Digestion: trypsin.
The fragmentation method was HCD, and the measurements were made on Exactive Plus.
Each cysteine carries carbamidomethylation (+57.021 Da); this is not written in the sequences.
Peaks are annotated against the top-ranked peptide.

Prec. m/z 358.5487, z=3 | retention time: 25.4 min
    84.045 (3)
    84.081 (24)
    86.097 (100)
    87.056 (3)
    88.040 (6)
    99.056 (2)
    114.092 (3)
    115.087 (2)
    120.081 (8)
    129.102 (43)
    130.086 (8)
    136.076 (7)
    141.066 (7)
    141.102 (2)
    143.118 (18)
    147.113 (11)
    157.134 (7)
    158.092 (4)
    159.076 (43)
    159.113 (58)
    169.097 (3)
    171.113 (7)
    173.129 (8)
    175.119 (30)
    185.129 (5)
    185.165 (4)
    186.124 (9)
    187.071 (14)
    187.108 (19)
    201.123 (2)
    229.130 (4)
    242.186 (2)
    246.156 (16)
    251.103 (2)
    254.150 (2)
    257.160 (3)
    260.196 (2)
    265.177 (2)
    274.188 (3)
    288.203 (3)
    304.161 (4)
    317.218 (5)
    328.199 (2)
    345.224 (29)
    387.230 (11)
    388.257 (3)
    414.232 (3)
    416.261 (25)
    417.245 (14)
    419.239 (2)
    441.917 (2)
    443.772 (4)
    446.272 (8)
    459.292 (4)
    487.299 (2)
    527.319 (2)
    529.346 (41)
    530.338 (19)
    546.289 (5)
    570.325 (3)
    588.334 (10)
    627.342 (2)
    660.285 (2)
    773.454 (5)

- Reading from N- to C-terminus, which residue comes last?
  Arginine, written R.

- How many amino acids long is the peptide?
  Length: 10 residues.

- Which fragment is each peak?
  {"y1 +R": 175.119, "y2 +A": 246.156, "y3 +V": 345.224, "y4 +T": 446.272, "b2 +IK": 242.186, "b5 +GID": 527.319, "y1-17": 158.092, "y2-17": 229.130, "y3-17": 328.199, "b3-18^2": 141.102, "KGID internal": 414.232, "Imm-K-17": 84.081, "Imm-L/I": 86.097, "Imm-D": 88.040}

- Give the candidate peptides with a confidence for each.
  IKGIDTTVAR
Confidence: firm
Likely co-fragmented peptide: DAIGKEAAGLK (3+), giving y1 147.113, b2 187.071, y2 260.196, y3 317.218, y4 388.257, y5 459.292, y6 588.334, y8 773.454